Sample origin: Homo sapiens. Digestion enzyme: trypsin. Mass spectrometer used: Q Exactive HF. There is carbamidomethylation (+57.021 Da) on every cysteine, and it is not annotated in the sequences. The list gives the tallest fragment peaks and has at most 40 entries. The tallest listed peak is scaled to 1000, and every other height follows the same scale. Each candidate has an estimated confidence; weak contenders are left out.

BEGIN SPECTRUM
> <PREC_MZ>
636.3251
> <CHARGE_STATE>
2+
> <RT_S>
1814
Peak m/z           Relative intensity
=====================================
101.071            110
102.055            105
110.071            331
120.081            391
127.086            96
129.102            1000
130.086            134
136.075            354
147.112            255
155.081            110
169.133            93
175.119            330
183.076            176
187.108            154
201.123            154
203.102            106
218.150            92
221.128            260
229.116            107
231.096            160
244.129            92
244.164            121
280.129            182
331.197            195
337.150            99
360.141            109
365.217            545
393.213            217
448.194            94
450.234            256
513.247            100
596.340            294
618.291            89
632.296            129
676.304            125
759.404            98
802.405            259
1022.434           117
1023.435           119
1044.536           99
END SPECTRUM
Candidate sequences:
* VEFHYPPAPSK, 0.99
Chemical formula: C61H86N14O16
Monoisotopic mass: 1270.6346 Da
Share of listed intensity explained: 51%
Protein's organism: Homo sapiens
Residues whose order the peaks leave open: V1-E2, F3-H4, P6-A8, P9-S10
Fragment ions:
147.112,y1
331.197,y3
596.340,y6
759.404,y7
229.116,b2
513.247,b4
676.304,b5
129.102,y1-H2O
130.086,y1-NH3
201.123,a2
448.194,int. FHY
450.234,int. PPAPS
102.055,imm(E)
110.071,imm(H)
120.081,imm(F)
136.075,imm(Y)